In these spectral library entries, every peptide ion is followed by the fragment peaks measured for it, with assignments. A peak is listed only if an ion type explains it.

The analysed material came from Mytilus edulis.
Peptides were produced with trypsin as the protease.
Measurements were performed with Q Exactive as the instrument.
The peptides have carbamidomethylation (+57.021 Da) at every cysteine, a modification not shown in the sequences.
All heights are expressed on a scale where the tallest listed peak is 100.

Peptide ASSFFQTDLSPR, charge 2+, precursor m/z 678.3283
#1 101.07 14 "imm. Q"
#2 120.08 100 "imm. F"
#3 159.08 9 "b2"
#4 173.13 8 "int. LS-CO"
#5 175.12 31 "y1"
#6 201.12 10 "int. LS"
#7 207.11 29 "int. SF-CO"
#8 228.10 35 "b3-H2O"
#9 235.11 11 "int. SF"
#10 246.11 8 "b3"
#11 255.14 13 "y2-NH3"
#12 272.17 25 "y2"
#13 276.13 15 "int. FQ"
#14 316.15 8 "int. DLS"
#15 359.20 17 "y3"
#16 375.17 10 "b4-H2O"
#17 472.29 44 "y4"
#18 688.36 58 "y6"
#19 798.40 9 "y7-H2O"
#20 799.40 17 "y7-NH3"
#21 816.42 74 "y7"
#22 963.49 74 "y8"
#23 1110.57 14 "y9"
#24 1197.59 10 "y10"
Estimated probability: 90%

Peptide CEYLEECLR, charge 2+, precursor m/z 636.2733
#1 102.05 18 "imm. E"
#2 133.04 29 "a1"
#3 136.08 100 "imm. Y"
#4 158.09 15 "y1-NH3"
#5 175.12 50 "y1"
#6 231.10 7 "int. EE-CO"
#7 259.09 14 "int. EE"
#8 262.08 53 "a2"
#9 290.08 62 "b2"
#10 448.23 14 "y3"
#11 453.14 23 "b3"
#12 577.28 36 "y4"
#13 688.30 7 "y5-H2O"
#14 706.32 65 "y5"
#15 819.40 58 "y6"
#16 982.46 96 "y7"
#17 1111.50 14 "y8"
Estimated probability: 99%

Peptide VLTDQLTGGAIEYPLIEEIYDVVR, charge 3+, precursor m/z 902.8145
#1 211.14 42 "int. PL"
#2 215.14 5 "int. LT"
#3 227.17 5 "int. LI"
#4 243.13 15 "int. IE"
#5 287.13 5 "int. TGGA"
#6 345.14 5 "int. TDQ"
#7 373.25 36 "y3"
#8 453.27 7 "int. PLIE"
#9 458.22 6 "int. LTDQ"
#10 488.28 23 "y4"
#11 651.34 53 "y5"
#12 670.37 15 "b6"
#13 764.43 40 "y6"
#14 885.46 5 "b9"
#15 893.47 55 "y7"
#16 938.49 15 "b10-H2O"
#17 956.50 34 "b10"
#18 1022.51 94 "y8"
#19 1069.59 7 "b11"
#20 1135.59 63 "y9"
#21 1180.60 5 "b12-H2O"
#22 1198.62 28 "b12"
#23 1248.69 27 "y10"
#24 1345.73 100 "y11"
#25 1508.79 12 "y12"
#26 1637.85 7 "y13"
Estimated probability: 99%

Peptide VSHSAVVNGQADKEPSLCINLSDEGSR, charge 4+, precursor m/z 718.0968
#1 319.17 23 "y3"
#2 324.17 12 "b3"
#3 388.16 11 "int. CIN"
#4 448.21 47 "y4"
#5 482.23 31 "b5"
#6 563.24 32 "y5"
#7 581.30 60 "b6"
#8 650.27 100 "y6"
#9 680.37 35 "b7"
#10 763.35 47 "y7"
#11 851.43 11 "b9"
#12 877.40 94 "y8"
#13 940.44 13 "b18²⁺"
#14 973.46 10 "y9-NH3"
#15 979.48 10 "b10"
#16 990.48 51 "y9"
Estimated probability: 98%